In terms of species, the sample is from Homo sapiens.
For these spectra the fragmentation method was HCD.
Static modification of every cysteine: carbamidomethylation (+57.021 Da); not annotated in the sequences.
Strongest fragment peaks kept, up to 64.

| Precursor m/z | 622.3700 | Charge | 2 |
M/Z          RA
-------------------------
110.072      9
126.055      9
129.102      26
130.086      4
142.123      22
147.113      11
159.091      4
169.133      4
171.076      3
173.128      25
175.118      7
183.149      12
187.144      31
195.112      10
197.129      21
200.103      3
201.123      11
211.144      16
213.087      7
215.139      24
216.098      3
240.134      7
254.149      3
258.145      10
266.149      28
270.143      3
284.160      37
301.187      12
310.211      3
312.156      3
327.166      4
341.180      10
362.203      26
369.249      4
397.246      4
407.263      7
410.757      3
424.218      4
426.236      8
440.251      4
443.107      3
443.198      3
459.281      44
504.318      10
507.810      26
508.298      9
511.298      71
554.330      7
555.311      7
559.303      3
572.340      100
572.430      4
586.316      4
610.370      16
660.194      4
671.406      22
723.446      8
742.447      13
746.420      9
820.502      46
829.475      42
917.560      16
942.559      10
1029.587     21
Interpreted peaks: y1 at 147.113, y3 at 362.203, y5 at 572.340, y6 at 671.406, y7 at 742.447, y8 at 829.475, y9 at 942.559, y10 at 1029.587, b2 at 215.139, y1-18 at 129.102, y1-17 at 130.086, y2-17 at 258.145, y5-18 at 554.330, b2-18 at 197.129, b3-18 at 284.160, b4-18 at 397.246, b6-18 at 555.311, a2 at 187.144, int. SI-28 at 173.128, int. PI-28 at 183.149, int. SI at 201.123, int. PI at 211.144, int. SQ at 216.098, int. VPI at 310.211, int. PISQ at 426.236
Proposed sequence: ITSISAVPISQK
Match confidence: 0.90
Error: +5.7 ppm
Source protein: Probable arginine--tRNA ligase, mitochondrial (RARS2, Q5T160)
Position in protein: 25-36